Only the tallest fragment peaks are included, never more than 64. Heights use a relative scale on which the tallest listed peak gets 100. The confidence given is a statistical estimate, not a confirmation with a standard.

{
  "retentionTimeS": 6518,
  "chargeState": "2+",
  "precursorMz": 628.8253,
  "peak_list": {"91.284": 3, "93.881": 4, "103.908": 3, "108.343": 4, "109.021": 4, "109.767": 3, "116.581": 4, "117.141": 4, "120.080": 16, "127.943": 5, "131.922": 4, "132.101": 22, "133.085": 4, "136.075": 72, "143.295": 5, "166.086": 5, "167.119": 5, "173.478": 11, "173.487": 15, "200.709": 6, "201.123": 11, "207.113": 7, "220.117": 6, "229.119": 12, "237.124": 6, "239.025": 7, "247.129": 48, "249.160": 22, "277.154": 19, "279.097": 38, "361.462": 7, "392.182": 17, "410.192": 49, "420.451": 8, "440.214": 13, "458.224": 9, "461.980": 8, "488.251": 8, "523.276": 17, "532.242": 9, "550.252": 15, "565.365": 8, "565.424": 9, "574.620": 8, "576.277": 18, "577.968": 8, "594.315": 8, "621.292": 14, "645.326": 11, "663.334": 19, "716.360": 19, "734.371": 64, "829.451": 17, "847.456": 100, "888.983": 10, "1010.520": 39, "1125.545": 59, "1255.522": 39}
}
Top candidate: YLDGTLAIYDL, probability 0.99
Mods: none | Theoretical neutral mass: 1255.6336 Da | Cleavages seen: 8 of 10 | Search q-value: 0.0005 | Organism: Homo sapiens | Stretches of unproven order: Y1-L2, G4-T5
Peak labels: 847.456 -> b8, 136.075 -> imm. Y, 734.371 -> b7, 1125.545 -> b10, 410.192 -> y3, 247.129 -> y2, 1010.520 -> b9, 279.097 -> internal YD, 249.160 -> a2, 132.101 -> y1, 277.154 -> b2, 663.334 -> b6, 716.360 -> b7-H2O, 392.182 -> b3, 829.451 -> b8-H2O, 523.276 -> y4, 550.252 -> b5, 229.119 -> y2-H2O, 645.326 -> b6-H2O, 532.242 -> b5-H2O, 594.315 -> y5

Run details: The specimen is from Homo sapiens. Sample conditions: run type: fraction series; strain: SK-N-MC expressing HLA-A*02:01; material: cells; health: Ewing sarcoma; treatment: untreated; extract: HLA class I peptides (bb7.2 immunoprecipitation); fraction: 8. The peptides under study were measured in the absence of a protease digestion step. Instrument used: Orbitrap Fusion.